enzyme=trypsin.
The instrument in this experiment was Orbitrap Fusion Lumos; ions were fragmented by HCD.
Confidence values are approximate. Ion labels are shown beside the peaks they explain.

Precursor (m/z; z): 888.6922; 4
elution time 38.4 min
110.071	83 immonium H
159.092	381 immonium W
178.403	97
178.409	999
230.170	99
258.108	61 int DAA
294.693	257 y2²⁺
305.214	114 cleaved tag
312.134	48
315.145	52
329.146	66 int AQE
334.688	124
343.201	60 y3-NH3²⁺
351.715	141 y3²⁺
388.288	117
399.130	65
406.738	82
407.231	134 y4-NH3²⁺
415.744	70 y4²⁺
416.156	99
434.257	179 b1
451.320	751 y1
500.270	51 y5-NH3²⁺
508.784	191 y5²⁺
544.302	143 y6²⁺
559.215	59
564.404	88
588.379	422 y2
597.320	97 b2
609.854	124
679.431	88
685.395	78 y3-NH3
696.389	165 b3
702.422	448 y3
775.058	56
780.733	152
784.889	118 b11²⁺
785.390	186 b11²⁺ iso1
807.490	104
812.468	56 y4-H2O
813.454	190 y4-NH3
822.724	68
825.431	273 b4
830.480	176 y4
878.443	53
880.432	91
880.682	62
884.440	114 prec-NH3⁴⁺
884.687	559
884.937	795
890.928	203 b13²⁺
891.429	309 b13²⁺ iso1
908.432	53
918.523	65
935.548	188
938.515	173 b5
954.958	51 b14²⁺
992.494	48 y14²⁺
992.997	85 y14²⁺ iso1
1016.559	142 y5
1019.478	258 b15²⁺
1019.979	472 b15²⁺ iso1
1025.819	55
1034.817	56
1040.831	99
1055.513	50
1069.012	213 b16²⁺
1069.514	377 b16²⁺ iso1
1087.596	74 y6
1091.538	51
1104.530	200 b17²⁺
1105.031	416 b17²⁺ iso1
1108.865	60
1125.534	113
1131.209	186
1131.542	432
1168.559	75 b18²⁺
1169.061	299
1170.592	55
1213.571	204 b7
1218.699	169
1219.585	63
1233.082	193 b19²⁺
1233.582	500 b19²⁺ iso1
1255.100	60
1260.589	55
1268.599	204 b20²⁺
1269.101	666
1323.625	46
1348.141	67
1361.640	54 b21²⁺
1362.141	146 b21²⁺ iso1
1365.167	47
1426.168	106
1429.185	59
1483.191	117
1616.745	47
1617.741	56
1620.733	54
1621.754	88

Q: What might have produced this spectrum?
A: [TMTpro]-EYVELC[Carbamidomethyl]DAAGRPDQEVAQEAWQNHK[TMTpro]
Estimated probability: 99%

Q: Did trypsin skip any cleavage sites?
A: Zero missed sites.